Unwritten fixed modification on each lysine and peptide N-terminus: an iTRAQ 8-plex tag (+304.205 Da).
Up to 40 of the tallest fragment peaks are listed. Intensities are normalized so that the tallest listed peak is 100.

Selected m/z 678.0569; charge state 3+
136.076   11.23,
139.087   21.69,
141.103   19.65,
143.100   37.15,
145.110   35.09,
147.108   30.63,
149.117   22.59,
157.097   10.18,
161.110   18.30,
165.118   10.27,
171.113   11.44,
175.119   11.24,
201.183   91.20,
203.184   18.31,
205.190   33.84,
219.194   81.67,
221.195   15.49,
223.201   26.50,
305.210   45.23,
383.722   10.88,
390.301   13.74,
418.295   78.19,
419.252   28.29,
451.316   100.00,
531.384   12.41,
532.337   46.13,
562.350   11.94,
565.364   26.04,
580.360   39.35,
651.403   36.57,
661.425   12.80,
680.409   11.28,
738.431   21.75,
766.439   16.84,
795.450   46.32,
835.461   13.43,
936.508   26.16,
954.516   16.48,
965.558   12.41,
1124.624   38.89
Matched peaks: 451.316 y1; 580.360 y2; 651.403 y3; 738.431 y4; 795.450 y5; 965.558 y7; 419.252 b1; 532.337 b2; 766.439 b4; 954.516 b6; 1124.624 b8; 562.350 y2-H2O; 835.461 b5-H2O; 936.508 b6-H2O; 305.210 cleaved tag
Interpretation: NLFSSTLGLGSAEK 99%
Formula: C76[13C]14H150N22[15N]2O28 | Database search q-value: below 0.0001 | Order not fixed by the main ion series: F3-S4, S5-T6

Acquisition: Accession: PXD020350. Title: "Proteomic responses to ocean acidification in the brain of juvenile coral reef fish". Organism of origin: Acanthochromis polyacanthus. Conditions of this sample: material: whole brain; time: juvenile, 5 weeks old; extract: protein, tryptic peptides, SCX fractionated; mixed channels: control and elevated CO2 (short-term, long-term, inter-generational) for sensitive and tolerant parental phenotypes. The peptides come from proteins digested with trypsin. The peptides were measured on Q Exactive HF.